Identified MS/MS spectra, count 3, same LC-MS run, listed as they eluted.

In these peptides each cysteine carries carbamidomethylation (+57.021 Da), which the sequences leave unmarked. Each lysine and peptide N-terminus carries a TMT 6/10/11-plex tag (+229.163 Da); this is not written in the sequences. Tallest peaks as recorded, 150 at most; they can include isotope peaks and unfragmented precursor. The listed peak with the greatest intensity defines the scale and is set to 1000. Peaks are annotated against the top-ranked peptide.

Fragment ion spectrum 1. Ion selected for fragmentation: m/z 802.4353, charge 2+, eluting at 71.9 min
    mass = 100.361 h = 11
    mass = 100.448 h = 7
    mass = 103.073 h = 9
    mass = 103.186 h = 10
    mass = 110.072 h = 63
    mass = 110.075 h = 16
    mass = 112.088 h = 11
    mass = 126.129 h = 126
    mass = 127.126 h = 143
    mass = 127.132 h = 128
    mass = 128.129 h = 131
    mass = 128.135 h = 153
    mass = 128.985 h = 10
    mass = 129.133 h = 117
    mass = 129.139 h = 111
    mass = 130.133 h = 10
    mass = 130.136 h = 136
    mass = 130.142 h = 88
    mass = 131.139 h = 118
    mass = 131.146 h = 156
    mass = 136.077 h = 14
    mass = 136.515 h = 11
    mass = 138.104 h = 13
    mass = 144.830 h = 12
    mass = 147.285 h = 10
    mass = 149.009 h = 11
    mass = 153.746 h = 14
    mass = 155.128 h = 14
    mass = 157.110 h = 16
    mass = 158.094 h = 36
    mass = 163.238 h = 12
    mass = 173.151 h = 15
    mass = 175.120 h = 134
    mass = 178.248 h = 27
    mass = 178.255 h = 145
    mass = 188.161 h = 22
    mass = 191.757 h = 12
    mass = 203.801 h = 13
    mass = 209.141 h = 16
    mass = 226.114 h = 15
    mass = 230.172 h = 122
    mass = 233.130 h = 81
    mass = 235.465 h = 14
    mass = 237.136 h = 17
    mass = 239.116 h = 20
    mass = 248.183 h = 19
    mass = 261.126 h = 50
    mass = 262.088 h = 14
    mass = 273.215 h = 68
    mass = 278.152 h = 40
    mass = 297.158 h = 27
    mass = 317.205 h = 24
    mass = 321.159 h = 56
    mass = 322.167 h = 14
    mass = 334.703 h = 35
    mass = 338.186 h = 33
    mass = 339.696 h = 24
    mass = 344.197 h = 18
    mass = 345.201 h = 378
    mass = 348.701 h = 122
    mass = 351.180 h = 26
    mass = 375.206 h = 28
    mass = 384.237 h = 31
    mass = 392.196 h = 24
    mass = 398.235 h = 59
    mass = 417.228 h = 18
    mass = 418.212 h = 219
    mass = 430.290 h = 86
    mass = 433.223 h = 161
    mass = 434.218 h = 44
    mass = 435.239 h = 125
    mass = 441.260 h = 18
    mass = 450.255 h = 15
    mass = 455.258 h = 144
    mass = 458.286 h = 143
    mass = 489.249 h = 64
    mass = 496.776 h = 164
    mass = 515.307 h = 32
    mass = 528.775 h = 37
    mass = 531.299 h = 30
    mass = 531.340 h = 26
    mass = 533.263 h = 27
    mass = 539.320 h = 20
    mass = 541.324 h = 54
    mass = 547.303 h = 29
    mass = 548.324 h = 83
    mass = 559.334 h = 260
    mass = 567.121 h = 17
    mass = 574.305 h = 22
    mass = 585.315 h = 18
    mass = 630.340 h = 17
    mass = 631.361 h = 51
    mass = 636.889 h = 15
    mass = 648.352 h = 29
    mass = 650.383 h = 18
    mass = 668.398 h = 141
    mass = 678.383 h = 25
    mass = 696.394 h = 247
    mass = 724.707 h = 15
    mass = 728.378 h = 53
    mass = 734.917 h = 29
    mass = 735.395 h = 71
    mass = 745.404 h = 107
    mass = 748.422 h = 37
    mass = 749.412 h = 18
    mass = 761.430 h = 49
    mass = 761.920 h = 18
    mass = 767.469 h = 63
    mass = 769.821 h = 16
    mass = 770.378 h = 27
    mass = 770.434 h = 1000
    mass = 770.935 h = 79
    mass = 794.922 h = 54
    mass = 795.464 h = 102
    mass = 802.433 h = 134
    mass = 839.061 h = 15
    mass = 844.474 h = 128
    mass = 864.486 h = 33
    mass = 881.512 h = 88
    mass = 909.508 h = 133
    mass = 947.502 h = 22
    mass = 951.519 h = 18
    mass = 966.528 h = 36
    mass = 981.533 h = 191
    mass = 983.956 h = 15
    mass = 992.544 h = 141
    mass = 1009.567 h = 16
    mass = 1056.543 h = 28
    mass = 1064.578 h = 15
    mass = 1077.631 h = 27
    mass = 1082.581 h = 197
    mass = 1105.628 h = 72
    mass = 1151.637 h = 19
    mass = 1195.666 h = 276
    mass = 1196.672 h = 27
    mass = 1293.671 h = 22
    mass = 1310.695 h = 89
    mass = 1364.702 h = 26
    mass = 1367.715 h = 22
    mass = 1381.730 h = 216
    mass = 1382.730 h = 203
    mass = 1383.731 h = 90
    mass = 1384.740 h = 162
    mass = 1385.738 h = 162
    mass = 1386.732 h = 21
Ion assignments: {"175.120": "y1 +R", "338.186": "y2 +Y", "435.239": "y3 +P", "548.324": "y4 +L", "630.340": "y10²⁺", "345.201": "b1 +D", "458.286": "b2 +I", "559.334": "b3 +T", "696.394": "b4 +H", "795.464": "b5 +V", "398.235": "b5²⁺", "909.508": "b6 +N", "455.258": "b6²⁺", "1056.543": "b7 +M(ox)", "528.775": "b7²⁺", "585.315": "b8²⁺ +L", "157.110": "y1-H2O", "158.094": "y1-NH3", "321.159": "y2-NH3", "417.228": "y3-H2O", "418.212": "y3-NH3", "531.299": "y4-NH3", "631.361": "y5-CH4SO", "745.404": "y6-CH4SO", "844.474": "y7-CH4SO", "981.533": "y8-CH4SO", "1082.581": "y9-CH4SO", "1195.666": "y10-CH4SO", "541.324": "b3-H2O", "678.383": "b4-H2O", "992.544": "b7-CH4SO", "1105.628": "b8-CH4SO", "317.205": "a1", "430.290": "a2", "531.340": "a3", "668.398": "a4", "767.469": "a5", "881.512": "a6", "770.434": "p-CH4SO²⁺", "802.433": "p²⁺", "351.180": "HVN internal", "110.072": "imm. H", "112.088": "imm. R-NH3", "136.077": "imm. Y", "230.172": "tag ion", "126.129": "tag reporter", "127.126": "tag reporter", "127.132": "tag reporter", "128.129": "tag reporter", "128.135": "tag reporter", "129.133": "tag reporter", "129.139": "tag reporter", "130.133": "tag reporter", "130.136": "tag reporter", "130.142": "tag reporter", "131.139": "tag reporter", "131.146": "tag reporter", "770.935": "p-CH4SO²⁺ iso1", "1196.672": "y10-CH4SO iso1"}
First choice: DITHVNM(ox)LPYR
Match probability: 99%
Modified residues: oxidation on M7
Bonds covered: 10 of 10
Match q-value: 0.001
Stretches of unproven order: none

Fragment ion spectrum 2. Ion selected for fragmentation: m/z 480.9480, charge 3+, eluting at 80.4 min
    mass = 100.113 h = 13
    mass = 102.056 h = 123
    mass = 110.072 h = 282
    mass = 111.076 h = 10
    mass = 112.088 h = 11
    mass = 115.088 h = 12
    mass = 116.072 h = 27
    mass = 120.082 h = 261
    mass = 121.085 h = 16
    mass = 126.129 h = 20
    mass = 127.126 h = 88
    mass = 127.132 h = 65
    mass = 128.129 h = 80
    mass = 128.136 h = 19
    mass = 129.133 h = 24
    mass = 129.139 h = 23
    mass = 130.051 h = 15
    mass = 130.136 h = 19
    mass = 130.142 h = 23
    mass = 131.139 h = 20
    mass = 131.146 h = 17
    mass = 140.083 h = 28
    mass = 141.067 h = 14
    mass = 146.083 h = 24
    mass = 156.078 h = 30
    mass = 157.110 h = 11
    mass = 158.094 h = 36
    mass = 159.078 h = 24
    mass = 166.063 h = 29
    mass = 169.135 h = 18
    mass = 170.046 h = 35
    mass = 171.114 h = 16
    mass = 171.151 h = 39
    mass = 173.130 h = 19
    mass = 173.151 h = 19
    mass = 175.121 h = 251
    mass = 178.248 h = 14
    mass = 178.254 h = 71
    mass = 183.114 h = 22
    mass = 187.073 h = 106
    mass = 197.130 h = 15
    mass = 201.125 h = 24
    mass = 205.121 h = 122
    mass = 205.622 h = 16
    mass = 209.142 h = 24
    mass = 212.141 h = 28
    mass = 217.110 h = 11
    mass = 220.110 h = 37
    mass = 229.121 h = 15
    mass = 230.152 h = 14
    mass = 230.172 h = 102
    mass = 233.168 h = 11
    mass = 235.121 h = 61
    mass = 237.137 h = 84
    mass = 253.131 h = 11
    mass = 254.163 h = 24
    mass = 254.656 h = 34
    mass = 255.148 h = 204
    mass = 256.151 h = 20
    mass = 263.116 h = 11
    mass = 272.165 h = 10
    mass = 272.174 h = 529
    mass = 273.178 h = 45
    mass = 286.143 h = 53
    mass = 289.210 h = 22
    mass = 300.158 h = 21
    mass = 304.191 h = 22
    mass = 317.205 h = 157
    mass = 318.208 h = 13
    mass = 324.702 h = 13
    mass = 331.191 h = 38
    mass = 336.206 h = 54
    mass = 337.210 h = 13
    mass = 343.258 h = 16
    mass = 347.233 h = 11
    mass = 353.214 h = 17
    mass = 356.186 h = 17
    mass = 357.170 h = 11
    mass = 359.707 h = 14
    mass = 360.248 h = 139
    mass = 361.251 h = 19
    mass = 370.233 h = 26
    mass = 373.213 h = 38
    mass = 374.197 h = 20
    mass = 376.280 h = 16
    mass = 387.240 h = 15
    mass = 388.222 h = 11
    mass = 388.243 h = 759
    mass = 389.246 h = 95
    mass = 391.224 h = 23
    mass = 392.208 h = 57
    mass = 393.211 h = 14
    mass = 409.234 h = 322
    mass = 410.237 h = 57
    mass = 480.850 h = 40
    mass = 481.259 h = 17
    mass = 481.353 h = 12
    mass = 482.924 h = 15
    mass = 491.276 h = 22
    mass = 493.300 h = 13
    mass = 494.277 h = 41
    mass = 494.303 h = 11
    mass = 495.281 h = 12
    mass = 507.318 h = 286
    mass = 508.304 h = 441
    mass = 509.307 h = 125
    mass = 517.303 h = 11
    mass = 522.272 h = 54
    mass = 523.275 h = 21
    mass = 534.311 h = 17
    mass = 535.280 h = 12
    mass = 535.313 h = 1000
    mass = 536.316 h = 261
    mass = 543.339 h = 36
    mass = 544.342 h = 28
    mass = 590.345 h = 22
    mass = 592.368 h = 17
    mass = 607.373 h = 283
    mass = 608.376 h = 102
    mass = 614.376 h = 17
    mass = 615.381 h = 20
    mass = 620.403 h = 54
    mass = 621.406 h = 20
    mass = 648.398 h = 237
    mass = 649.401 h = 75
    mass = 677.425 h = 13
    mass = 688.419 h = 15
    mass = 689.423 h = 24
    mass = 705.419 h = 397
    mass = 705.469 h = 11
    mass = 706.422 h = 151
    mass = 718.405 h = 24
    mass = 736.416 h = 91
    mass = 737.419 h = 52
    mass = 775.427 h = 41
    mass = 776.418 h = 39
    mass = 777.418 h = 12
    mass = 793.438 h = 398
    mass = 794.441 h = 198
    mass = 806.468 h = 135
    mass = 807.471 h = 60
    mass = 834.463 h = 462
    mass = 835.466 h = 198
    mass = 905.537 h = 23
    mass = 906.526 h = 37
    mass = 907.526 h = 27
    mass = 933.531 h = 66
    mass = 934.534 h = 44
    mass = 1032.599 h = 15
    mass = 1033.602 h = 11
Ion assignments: {"175.121": "y1 +R", "272.174": "y2 +P", "409.234": "y3 +H", "205.121": "y3²⁺", "508.304": "y4 +V", "254.656": "y4²⁺", "607.373": "y5 +V", "304.191": "y5²⁺", "736.416": "y6 +E", "793.438": "y7 +G", "906.526": "y8 +L", "317.205": "b1 +S", "388.243": "b2 +A", "535.313": "b3 +F", "648.398": "b4 +L", "705.419": "b5 +G", "834.463": "b6 +E", "933.531": "b7 +V", "1032.599": "b8 +V", "157.110": "y1-H2O", "158.094": "y1-NH3", "254.163": "y2-H2O", "255.148": "y2-NH3", "391.224": "y3-H2O", "392.208": "y3-NH3", "491.276": "y4-NH3", "590.345": "y5-NH3", "718.405": "y6-H2O", "359.707": "y6-H2O²⁺", "775.427": "y7-H2O", "776.418": "y7-NH3", "388.222": "y7-H2O²⁺", "370.233": "b2-H2O", "517.303": "b3-H2O", "289.210": "a1", "360.248": "a2", "507.318": "a3", "620.403": "a4", "677.425": "a5", "806.468": "a6", "905.537": "a7", "159.078": "GE-CO internal", "171.114": "LG internal", "187.073": "GE internal", "201.125": "EV-CO internal", "209.142": "VH-CO internal", "229.121": "EV internal", "235.121": "HP internal", "237.137": "VH internal", "286.143": "GEV internal", "300.158": "LGE internal", "336.206": "VVH internal", "102.056": "imm. E", "110.072": "imm. H", "112.088": "imm. R-NH3", "120.082": "imm. F", "230.172": "tag ion", "126.129": "tag reporter", "127.126": "tag reporter", "127.132": "tag reporter", "128.129": "tag reporter", "128.136": "tag reporter", "129.133": "tag reporter", "129.139": "tag reporter", "130.136": "tag reporter", "130.142": "tag reporter", "131.139": "tag reporter", "131.146": "tag reporter", "111.076": "imm. H iso1", "121.085": "imm. F iso1", "205.622": "y3²⁺ iso1", "256.151": "y2-NH3 iso1", "273.178": "y2 iso1", "318.208": "b1 iso1", "337.210": "VVH internal iso1", "361.251": "a2 iso1", "389.246": "b2 iso1", "393.211": "y3-NH3 iso1", "410.237": "y3 iso1", "509.307": "y4 iso1", "536.316": "b3 iso1", "608.376": "y5 iso1", "621.406": "a4 iso1", "649.401": "b4 iso1", "706.422": "b5 iso1", "737.419": "y6 iso1", "777.418": "y7-NH3 iso1", "794.441": "y7 iso1", "807.471": "a6 iso1", "835.466": "b6 iso1", "907.526": "y8 iso1", "934.534": "b7 iso1", "1033.602": "b8 iso1"}
First choice: SAFLGEVVHPR
Match probability: 99%
Modified residues: only the fixed ones
Bonds covered: 10 of 10
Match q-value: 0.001
Stretches of unproven order: none

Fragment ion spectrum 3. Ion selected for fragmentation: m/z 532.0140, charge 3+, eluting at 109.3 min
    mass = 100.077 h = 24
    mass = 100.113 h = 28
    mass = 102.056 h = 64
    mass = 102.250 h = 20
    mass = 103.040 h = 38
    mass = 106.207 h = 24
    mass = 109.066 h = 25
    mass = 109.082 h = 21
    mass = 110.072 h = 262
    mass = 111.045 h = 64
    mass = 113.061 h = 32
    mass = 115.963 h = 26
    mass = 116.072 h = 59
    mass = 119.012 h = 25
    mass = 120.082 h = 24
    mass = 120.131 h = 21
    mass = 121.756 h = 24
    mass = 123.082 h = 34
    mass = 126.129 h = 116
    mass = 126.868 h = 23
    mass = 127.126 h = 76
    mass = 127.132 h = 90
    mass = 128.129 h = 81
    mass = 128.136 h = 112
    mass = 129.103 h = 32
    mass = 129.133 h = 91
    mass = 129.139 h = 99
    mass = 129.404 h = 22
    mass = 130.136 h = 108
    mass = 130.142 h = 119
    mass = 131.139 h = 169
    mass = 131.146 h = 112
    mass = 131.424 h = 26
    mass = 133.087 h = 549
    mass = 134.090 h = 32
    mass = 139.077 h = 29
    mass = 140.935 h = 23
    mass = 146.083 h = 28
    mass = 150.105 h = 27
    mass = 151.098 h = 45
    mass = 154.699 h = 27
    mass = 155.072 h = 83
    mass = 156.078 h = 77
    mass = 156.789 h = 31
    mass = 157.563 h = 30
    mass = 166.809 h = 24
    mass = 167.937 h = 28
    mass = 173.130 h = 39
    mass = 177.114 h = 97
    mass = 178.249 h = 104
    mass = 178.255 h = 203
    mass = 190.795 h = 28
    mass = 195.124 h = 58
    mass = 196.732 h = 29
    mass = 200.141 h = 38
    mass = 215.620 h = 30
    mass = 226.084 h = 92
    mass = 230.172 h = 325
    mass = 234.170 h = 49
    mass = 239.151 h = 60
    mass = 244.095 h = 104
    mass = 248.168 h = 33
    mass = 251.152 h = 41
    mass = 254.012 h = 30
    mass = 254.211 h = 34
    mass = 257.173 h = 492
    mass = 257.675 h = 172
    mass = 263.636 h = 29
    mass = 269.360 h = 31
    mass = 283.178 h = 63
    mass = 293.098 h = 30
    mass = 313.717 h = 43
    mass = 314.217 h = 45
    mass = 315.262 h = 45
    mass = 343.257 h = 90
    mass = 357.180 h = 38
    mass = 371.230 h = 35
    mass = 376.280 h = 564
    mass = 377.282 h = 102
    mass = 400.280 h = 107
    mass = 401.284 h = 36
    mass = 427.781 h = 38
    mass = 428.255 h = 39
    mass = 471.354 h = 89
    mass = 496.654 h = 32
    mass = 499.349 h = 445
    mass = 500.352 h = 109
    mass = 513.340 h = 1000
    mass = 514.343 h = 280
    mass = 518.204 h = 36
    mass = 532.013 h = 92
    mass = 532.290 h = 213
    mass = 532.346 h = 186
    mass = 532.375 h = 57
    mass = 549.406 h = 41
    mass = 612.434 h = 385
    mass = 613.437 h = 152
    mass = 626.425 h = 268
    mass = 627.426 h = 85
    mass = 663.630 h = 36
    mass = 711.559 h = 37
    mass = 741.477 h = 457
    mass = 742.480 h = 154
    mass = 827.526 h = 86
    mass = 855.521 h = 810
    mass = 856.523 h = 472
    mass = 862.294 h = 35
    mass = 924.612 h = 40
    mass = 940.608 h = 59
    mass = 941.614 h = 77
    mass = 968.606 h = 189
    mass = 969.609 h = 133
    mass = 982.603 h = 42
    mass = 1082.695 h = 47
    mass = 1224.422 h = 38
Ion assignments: {"376.280": "y1 +K", "513.340": "y2 +H", "257.173": "y2²⁺", "626.425": "y3 +L", "313.717": "y3²⁺", "982.603": "y6 +ENL", "343.257": "b1 +I", "400.280": "b2 +G", "499.349": "b3 +V", "612.434": "b4 +I", "741.477": "b5 +E", "855.521": "b6 +N", "968.606": "b7 +L", "315.262": "a1", "471.354": "a3", "827.526": "a6", "940.608": "a7", "532.013": "p³⁺", "226.084": "EN-H2O internal", "244.095": "EN internal", "251.152": "LH internal", "357.180": "IEN internal", "102.056": "imm. E", "110.072": "imm. H", "230.172": "tag ion", "126.129": "tag reporter", "127.126": "tag reporter", "127.132": "tag reporter", "128.129": "tag reporter", "128.136": "tag reporter", "129.133": "tag reporter", "129.139": "tag reporter", "130.136": "tag reporter", "130.142": "tag reporter", "131.139": "tag reporter", "131.146": "tag reporter", "257.675": "y2²⁺ iso1", "377.282": "y1 iso1", "401.284": "b2 iso1", "500.352": "b3 iso1", "514.343": "y2 iso1", "613.437": "b4 iso1", "627.426": "y3 iso1", "742.480": "b5 iso1", "856.523": "b6 iso1", "969.609": "b7 iso1"}
First choice: IGVIENLLHK
Match probability: 99%
Modified residues: only the fixed ones
Bonds covered: 9 of 9
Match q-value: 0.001
Stretches of unproven order: none

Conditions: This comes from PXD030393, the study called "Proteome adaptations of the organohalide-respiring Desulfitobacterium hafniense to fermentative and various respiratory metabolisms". Species: Desulfitobacterium hafniense DCB-2. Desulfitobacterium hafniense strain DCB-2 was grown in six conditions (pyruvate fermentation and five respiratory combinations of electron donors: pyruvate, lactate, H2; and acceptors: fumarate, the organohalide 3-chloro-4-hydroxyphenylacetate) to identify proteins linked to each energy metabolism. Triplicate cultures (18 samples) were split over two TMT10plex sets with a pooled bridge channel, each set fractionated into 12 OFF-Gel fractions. Sample details: strain: DCB-2; material: cells; extract: OFF-Gel peptide fraction; fraction: 10. Protein digestion was performed with trypsin. The peptide ions were fragmented by HCD; the mass spectrometer was Orbitrap Fusion Lumos.